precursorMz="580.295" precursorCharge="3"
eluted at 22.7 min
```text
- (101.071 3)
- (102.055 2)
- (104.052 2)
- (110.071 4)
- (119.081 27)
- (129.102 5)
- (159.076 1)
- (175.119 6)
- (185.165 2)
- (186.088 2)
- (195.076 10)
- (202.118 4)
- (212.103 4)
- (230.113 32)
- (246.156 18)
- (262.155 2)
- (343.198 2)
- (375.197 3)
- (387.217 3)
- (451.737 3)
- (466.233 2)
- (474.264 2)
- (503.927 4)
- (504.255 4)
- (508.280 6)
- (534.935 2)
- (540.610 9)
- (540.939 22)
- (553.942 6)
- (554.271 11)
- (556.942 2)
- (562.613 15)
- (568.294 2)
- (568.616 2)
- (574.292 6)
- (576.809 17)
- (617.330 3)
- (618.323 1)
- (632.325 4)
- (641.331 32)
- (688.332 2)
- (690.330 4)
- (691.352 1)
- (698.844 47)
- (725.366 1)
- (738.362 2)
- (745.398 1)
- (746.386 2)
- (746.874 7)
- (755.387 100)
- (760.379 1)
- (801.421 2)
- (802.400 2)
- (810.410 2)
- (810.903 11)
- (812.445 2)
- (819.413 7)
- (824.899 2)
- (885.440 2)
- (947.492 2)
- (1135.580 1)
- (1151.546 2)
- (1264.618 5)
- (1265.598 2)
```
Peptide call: TQLDEHLERLEEAR
Assignment confidence: 0.99
Other contenders: none in contention
Mods: none | Matched intensity: 70% | Bonds covered: 13 of 13 | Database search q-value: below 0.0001 | Protein: Threonine--tRNA ligase (thrS, B2UMJ4) | Protein positions: 187-200 | Measured neutral mass: 1737.863 Da
Fragment assignments:
m/z 101.071: imm. Q
m/z 102.055: imm. E
m/z 110.071: imm. H
m/z 175.119: y1
m/z 202.118: a2
m/z 212.103: b2-H2O
m/z 230.113: b2
m/z 246.156: y2
m/z 343.198: b3
m/z 375.197: y3
m/z 387.217: y6(2+)
m/z 451.737: y7(2+)
m/z 466.233: y11(3+)
m/z 503.927: y12(3+)
m/z 508.280: y8(2+)
m/z 568.294: y9-NH3(2+)
m/z 574.292: precursor-H2O(3+)
m/z 576.809: y9(2+)
m/z 617.330: y5
m/z 618.323: b10(2+)
m/z 632.325: y10-H2O(2+)
m/z 641.331: y10(2+)
m/z 690.330: y11-NH3(2+)
m/z 698.844: y11(2+)
m/z 738.362: b12-H2O(2+)
m/z 746.386: y12-H2O(2+)
m/z 746.874: y12-NH3(2+)
m/z 755.387: y12(2+)
m/z 810.410: y13-H2O(2+)
m/z 810.903: y13-NH3(2+)
m/z 819.413: y13(2+)
m/z 885.440: y7-NH3
m/z 1135.580: y9-NH3
m/z 1264.618: y10-NH3

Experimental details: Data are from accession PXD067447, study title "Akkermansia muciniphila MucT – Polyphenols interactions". In terms of species, the sample is from Akkermansia muciniphila ATCC BAA-835. Sample conditions: strain: MucT (ATCC BAA-835); material: cells; medium: basal medium; treatment: vehicle control; time: 21 h. Digestion enzyme: trypsin. Which instrument and fragmentation? Orbitrap Exploris 480 and HCD.